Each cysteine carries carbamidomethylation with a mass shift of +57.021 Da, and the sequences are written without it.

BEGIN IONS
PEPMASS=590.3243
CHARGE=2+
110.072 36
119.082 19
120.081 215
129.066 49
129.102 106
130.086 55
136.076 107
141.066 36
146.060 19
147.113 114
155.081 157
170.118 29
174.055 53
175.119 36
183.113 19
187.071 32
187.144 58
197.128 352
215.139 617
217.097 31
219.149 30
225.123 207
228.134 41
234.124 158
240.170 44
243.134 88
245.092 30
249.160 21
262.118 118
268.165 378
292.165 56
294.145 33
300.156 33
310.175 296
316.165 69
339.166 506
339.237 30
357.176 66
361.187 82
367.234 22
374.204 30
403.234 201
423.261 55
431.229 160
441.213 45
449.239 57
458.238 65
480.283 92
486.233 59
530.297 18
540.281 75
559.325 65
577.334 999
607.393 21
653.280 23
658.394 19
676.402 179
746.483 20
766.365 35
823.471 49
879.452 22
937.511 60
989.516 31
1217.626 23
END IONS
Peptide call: ELNFVPGLYK
Match probability: 99%
PTMs: none | Chemical formula: C57H86N12O15 | Mass error: +0.4 ppm | Explained intensity: 80% | Bond coverage: 8 of 9 | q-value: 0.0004 | Neutral mass: 1178.634 Da | Stretches of unproven order: E1-L2
What each peak is: Imm-F (120.08), y1-H2O (129.10), y1-NH3 (130.09), Imm-Y (136.08), y1 (147.11), int PG (155.08), int VP (197.13), a2 (215.14), b2-H2O (225.12), int LN (228.13), int NF-CO (234.12), b2 (243.13), int NF (262.12), int PGL (268.17), y2-H2O (292.17), y2 (310.18), b3-H2O (339.17), b3 (357.18), int NFV (361.19), int VPGL (367.23), y3 (423.26), int PGLY (431.23), int NFVP (458.24), y4 (480.28), b4-H2O (486.23), y5 (577.33), y6 (676.40), y7 (823.47), y8 (937.51)

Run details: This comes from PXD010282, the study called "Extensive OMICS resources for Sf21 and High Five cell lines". The study's record names Spodoptera frugiperda and Trichoplusia ni. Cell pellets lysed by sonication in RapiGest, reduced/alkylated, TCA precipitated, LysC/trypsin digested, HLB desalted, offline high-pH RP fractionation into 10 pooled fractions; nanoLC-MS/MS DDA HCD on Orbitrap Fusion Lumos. Sample conditions: strain: Sf21; material: cells; extract: tryptic peptides, high pH reversed-phase prefractionated; method: MaxQuant Andromeda peak list, HCD FTMS. Peptides were generated by digestion with trypsin. Fragment peaks have been charge-reduced to 1+ wherever their charge could be determined.